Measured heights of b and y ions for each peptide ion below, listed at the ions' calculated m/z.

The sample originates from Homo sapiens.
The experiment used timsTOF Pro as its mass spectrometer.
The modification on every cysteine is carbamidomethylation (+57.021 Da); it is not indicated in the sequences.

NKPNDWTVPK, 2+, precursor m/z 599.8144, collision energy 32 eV
243.145,85 b2
745.388,78 y6
856.395,51 b7
859.431,100 y7
955.463,51 b8
956.484,53 y8

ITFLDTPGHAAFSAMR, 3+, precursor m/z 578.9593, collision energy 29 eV
522.756,56 y10²⁺
573.280,95 y11²⁺
590.318,49 b5
682.334,49 y6
687.335,100 y13²⁺
753.371,46 y7
811.393,59 y15²⁺

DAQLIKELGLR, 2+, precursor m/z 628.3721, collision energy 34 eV
315.130,54 b3
428.214,38 b4
458.309,41 y4
669.393,34 b6
715.446,100 y6
798.436,37 b7
828.530,39 y7
941.614,10 y8